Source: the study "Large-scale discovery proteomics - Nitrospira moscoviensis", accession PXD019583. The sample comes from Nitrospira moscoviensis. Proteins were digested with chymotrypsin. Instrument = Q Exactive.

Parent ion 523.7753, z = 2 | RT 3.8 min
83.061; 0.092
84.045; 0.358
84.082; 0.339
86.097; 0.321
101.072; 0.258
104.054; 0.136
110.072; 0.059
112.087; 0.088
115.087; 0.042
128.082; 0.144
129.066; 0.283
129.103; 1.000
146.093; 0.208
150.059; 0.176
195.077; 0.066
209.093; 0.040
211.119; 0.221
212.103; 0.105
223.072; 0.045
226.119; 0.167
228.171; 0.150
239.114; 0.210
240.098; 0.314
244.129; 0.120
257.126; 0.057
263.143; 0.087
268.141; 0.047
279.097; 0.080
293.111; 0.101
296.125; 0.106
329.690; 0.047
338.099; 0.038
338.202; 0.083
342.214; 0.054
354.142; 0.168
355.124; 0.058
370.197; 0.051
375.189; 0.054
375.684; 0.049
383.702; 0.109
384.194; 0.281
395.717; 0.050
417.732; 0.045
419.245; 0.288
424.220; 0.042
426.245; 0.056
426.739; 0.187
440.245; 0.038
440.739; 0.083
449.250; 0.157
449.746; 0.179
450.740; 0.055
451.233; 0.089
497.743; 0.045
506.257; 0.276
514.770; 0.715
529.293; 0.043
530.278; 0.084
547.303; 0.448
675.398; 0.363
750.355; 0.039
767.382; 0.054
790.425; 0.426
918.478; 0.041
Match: QQDKQRLM
Certainty: almost certain, 99%
Could also be: n/a
Formula: C42H75N15O14S
Monoisotopic mass: 1045.5339 Da
Mass error: +2.1 ppm
Explained intensity: 60%
Backbone bonds with an ion: 7 of 7
Protein match: OmpA-like domain-containing protein (NITMOv2_2507, A0A0K2GD97)
Protein's organism: Nitrospira moscoviensis
Measured neutral mass: 1045.536 Da
Cleavage: one end was not made by the enzyme
Assigned peaks: y1 +M = 150.059, y2 +L = 263.143, y3 +R = 419.245, y4 +Q = 547.303, y5 +K = 675.398, y5++ = 338.202, y6 +D = 790.425, y6++ = 395.717, y7 +Q = 918.478, b2 +QQ = 257.126, b7++ = 449.250, y4-H2O = 529.293, y4-NH3 = 530.278, y5-NH3++ = 329.690, y7-H2O++ = 450.740, y7-NH3++ = 451.233, b2-H2O = 239.114, b2-NH3 = 240.098, b3-H2O = 354.142, b3-NH3 = 355.124, b6-NH3 = 767.382, b6-H2O++ = 383.702, b6-NH3++ = 384.194, b7-H2O++ = 440.245, b7-NH3++ = 440.739, a1 = 101.072, parent-H2O++ = 514.770, internal DK = 244.129, Q-NH3 immonium = 84.045, K-NH3 immonium = 84.082, L/I immonium = 86.097, M immonium = 104.054, R-NH3 immonium = 112.087